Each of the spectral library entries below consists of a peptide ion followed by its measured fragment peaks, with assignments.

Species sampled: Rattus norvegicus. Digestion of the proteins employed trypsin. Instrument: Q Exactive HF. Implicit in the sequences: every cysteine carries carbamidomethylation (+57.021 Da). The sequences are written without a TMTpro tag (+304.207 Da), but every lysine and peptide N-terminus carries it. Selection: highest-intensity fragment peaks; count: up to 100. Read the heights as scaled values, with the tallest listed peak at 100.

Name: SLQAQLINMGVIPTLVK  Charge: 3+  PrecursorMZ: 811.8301
120.08	25	?
136.08	14	?
155.08	4	?
159.09	6	?
175.12	7	?
181.10	3	?
183.15	9	?
199.11	5	?
211.14	5	?
217.08	4	?
227.10	5	?
230.17	6	?
233.18	4	?
240.10	5	?
243.13	5	?
244.09	7	?
246.09	3	?
258.11	3	?
275.08	3	?
303.11	6	NMG internal
305.21	8	tag ion
312.19	3	IPT internal
323.23	3	?
348.26	7	?
355.12	4	?
355.16	10	?
362.11	4	?
371.19	3	?
375.23	11	?
388.29	4	?
404.77	4	?
416.19	4	INMG internal
418.30	3	?
433.27	4	?
450.32	4	?
451.32	38	y1
505.33	5	b2
550.39	12	y2
562.32	16	?
597.38	4	?
598.39	28	?
604.40	5	?
633.39	13	b3
663.47	6	y3
693.36	6	?
695.36	10	?
703.47	10	?
704.43	10	b4
711.47	7	?
748.42	5	?
751.42	3	?
752.42	7	?
764.39	7	?
764.52	3	y4
765.40	9	?
766.39	28	?
804.32	5	?
807.52	3	?
808.52	25	?
832.49	31	b5
861.57	38	y5
863.46	4	?
864.46	6	?
865.46	23	?
881.47	3	?
895.56	4	?
919.47	4	?
936.48	5	?
937.48	9	?
938.48	25	?
945.57	31	b6
974.66	4	y6
988.56	5	?
1025.49	14	?
1031.55	5	?
1047.60	6	?
1050.56	16	?
1057.58	8	?
1058.65	18	b7
1075.59	34	?
1106.42	3	?
1160.68	25	?
1170.67	8	?
1179.63	7	?
1188.68	100	?
1303.74	13	b9
1308.67	4	?
1341.75	12	?
1343.74	6	b10-17
1387.71	5	?
1405.72	27	?
1460.82	9	?
1464.83	8	?
1488.82	10	?
1567.75	5	?
1602.86	8	?
1659.88	3	?
1746.91	3	?
1990.98	5	?
2293.08	5	?
Confidence: confident, 99%

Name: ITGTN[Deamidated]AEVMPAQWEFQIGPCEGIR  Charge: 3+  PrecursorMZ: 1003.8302
110.07	6	?
120.08	8	immonium F
141.10	5	PA-28 internal
159.08	3	TG internal
159.09	8	immonium W
169.10	7	PA internal
175.12	11	y1
186.12	6	?
230.17	2	?
269.16	2	?
276.13	4	FQ internal
285.13	3	?
287.15	2	QW-28 internal
297.16	29	PAQ internal
298.12	3	WE-18 internal
300.14	2	MPA internal
305.21	3	tag ion
315.14	2	QW internal
316.11	3	N[Deamidated]AE internal
316.13	6	WE internal
323.22	5	?
345.22	11	y3
390.30	4	a1
418.30	22	b1
427.16	2	?
428.20	3	MPAQ internal
444.16	2	GPCE internal
444.19	3	QWE internal
455.24	4	?
474.27	3	y4
483.24	5	PAQW internal
519.35	9	b2
575.23	2	?
576.37	7	b3
584.28	2	?
591.26	2	QWEF internal
595.25	3	?
612.28	12	PAQWE internal
620.36	3	?
649.42	2	a4
659.40	5	b4-18
677.42	18	b4
695.43	2	?
714.32	3	y6-17
731.35	32	y6
743.32	3	?
748.42	4	?
759.35	5	PAQWEF internal
771.35	7	y7-17
776.37	3	?
788.37	100	y7
792.44	30	b5
835.49	2	a6
845.47	5	b6-18
863.48	24	b6
887.40	5	?
901.46	34	y8
964.53	5	a7
974.51	9	b7-18
992.52	64	b7
1000.49	2	?
1009.49	3	y17^2
1012.49	6	y9-17
1029.51	19	y9
1048.51	5	?
1050.52	2	?
1063.60	6	a8
1066.52	8	?
1091.59	54	b8
1176.58	36	y10
1194.64	4	a9
1204.62	4	b9-18
1222.63	61	b9
1287.61	3	y11-18
1305.63	23	y11
1348.69	2	?
1364.68	11	?
1390.72	6	b11
1491.70	18	y12
1511.75	2	?
1518.78	6	b12
1601.75	3	y13-18
1602.73	3	y13-17
1619.76	4	y13
1690.80	3	y14
1704.86	7	b13
1773.91	5	?
1787.85	19	y15
1815.89	3	b14-18
1920.98	5	?
1960.00	2	?
2007.13	4	?
2127.06	2	?
2145.07	10	?
2291.14	9	?
2391.21	4	?
2503.29	2	?
2707.38	3	?
2818.42	2	?
3853.90	2	?
Confidence: confident, 99%